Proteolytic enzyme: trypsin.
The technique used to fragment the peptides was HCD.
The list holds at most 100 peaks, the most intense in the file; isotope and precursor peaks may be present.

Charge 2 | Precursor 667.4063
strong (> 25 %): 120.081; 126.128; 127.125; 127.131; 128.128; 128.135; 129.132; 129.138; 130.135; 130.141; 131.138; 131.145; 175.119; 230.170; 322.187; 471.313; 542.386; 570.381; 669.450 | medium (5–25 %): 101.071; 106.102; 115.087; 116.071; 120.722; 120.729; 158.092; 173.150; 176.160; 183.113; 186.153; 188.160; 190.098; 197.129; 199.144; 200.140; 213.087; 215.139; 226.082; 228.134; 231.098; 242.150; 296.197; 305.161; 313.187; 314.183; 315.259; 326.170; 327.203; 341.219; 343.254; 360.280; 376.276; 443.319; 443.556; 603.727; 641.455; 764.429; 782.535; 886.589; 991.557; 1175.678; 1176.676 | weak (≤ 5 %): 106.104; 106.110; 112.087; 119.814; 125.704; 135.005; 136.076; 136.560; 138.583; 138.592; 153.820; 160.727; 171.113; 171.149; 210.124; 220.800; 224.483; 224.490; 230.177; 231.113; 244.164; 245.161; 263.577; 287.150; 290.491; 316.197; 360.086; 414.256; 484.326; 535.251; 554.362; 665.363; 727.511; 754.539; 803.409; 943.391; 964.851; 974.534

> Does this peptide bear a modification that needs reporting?
The answer is yes: a TMT 6/10/11-plex tag on the N-terminus.

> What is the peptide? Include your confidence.
(+229.16)-LQVVLTEFR - confident, 99%

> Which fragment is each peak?
Q immonium = 101.071, R-NH3 immonium = 112.087, F immonium = 120.081, reporter = 126.128, reporter = 127.125, reporter = 127.131, reporter = 128.128, reporter = 128.135, reporter = 129.132, reporter = 129.138, reporter = 130.135, reporter = 130.141, reporter = 131.138, reporter = 131.145, y1-NH3 = 158.092, VV-CO internal = 171.149, y1 = 175.119, LT-H2O internal = 197.129, VV internal = 199.144, QV-CO internal = 200.140, TE-H2O internal = 213.087, LT internal = 215.139, QV internal = 228.134, intact tag = 230.170, TE internal = 231.098, y2-NH3 = 305.161, a1 = 315.259, y2 = 322.187, QVV internal = 327.203, b1 = 343.254, a2 = 443.319, b2 = 471.313, y4-NH3 = 535.251, a3 = 542.386, b3 = 570.381, a4 = 641.455, y5 = 665.363, b4 = 669.450, a5 = 754.539, y6 = 764.429, b5 = 782.535, y8-NH3 = 974.534, y8 = 991.557

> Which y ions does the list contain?
y1, y2, y5, y6 and y8.

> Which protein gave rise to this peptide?
RE72348p (l(2)05714-RB, E4NKK9), residues 272 to 280; it is shared, with other genes numbering 1.

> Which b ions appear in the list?
b1, b2, b3, b4 and b5.